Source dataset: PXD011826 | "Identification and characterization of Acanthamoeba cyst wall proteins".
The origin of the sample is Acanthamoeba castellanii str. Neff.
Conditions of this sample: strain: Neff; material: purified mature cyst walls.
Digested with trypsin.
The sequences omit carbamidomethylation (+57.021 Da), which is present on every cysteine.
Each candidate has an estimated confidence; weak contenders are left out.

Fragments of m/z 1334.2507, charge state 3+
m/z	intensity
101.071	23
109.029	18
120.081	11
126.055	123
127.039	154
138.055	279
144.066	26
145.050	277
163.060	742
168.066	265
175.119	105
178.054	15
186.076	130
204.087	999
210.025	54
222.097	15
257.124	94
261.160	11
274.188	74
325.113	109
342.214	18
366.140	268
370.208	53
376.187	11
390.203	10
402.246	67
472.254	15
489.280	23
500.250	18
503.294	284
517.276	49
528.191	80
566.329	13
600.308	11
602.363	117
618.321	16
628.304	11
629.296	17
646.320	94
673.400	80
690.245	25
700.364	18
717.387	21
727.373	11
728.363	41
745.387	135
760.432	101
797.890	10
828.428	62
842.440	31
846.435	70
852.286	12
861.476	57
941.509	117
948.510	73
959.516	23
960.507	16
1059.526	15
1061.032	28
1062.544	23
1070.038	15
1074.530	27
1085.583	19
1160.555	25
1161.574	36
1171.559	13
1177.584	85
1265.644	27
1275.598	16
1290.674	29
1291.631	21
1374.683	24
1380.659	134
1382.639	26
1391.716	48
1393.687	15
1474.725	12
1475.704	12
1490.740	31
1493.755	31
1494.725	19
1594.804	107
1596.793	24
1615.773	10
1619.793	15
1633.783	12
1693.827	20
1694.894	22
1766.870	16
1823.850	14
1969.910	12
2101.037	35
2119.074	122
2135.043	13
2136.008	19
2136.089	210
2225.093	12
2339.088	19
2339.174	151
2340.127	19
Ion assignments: y1 +R = 175.119 | y2 +V = 274.188 | y3 +Q = 402.246 | y4 +T = 503.294 | y5 +V = 602.363 | y6 +A = 673.400 | y7 +S = 760.432 | y8 +T = 861.476 | y9 +S = 948.510 | y10 +N = 1062.544 | y11 +D = 1177.584 | y12 +I = 1290.674 | y13 +T = 1391.716 | b3 +AGQ = 257.124 | b4 +I = 370.208 | b5 +F = 517.276 | b6 +E = 646.320 | b7 +V = 745.387 | b8 +T = 846.435 | b9 +I = 959.516 | y11-NH3 = 1160.555 | y13-NH3 = 1374.683 | b5-NH3 = 500.250 | b6-H2O = 628.304 | b6-NH3 = 629.296 | b7-H2O = 727.373 | b7-NH3 = 728.363 | b8-H2O = 828.428 | b9-H2O = 941.509 | b11-NH3 = 1171.559 | a2 = 101.071 | a4 = 342.214 | a5 = 489.280 | a6 = 618.321 | HexNAc fragment oxonium = 138.055 | HexNAc fragment oxonium = 144.066 | HexNAc-2H2O oxonium = 168.066 | HexNAc-H2O oxonium = 186.076 | HexNAc oxonium = 204.087 | HexHexNAc oxonium = 366.140 | Hex2HexNAc oxonium = 528.191 | Y0 = 2136.089 | Y1 = 2339.174 | IF internal = 261.160 | FEV internal = 376.187 | IFE internal = 390.203 | immonium F = 120.081
Leading candidate: AGQIFEVTIDN[Glycan:HexNAc2Hex9]STSAVTQVR - 90%
Mods: an N-glycan of composition HexNAc2Hex9 on N11
Chemical formula: C161H266N28O88
Monoisotopic mass: 3999.7200 Da
Precursor mass error: +2.6 ppm
From protein: Uncharacterized protein (ACA1_145900, L8GDY5)
Location: 383-402
Order taken from the database: A1-Q3